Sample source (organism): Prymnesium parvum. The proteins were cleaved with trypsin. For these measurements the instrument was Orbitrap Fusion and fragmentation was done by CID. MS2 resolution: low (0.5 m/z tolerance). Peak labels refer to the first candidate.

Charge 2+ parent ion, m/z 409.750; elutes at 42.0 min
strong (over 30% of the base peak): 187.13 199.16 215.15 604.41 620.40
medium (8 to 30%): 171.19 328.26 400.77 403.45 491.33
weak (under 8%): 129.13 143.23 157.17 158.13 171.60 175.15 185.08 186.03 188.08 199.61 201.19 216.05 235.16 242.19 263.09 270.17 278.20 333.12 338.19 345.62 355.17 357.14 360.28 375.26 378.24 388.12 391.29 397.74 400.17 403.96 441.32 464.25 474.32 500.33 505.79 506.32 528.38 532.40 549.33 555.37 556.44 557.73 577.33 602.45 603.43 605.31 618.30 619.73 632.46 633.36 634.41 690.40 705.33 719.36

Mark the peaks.
y4 at 378.24, y5 +L at 491.33, y6 +L at 604.41, b2 +TL at 215.15, b3 +L at 328.26, b4 +L at 441.32, a2 at 187.13, p-H2O(2+) at 400.77, y6 isotope at 605.31

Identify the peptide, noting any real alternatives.
TLLLSSGK 0.98

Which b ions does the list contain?
b2, b3 and b4.

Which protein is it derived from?
Membrane insertase YidC/Oxa/ALB C-terminal domain-containing protein (AB1Y20_016963, A0AB34IDV9), residues 326 to 333.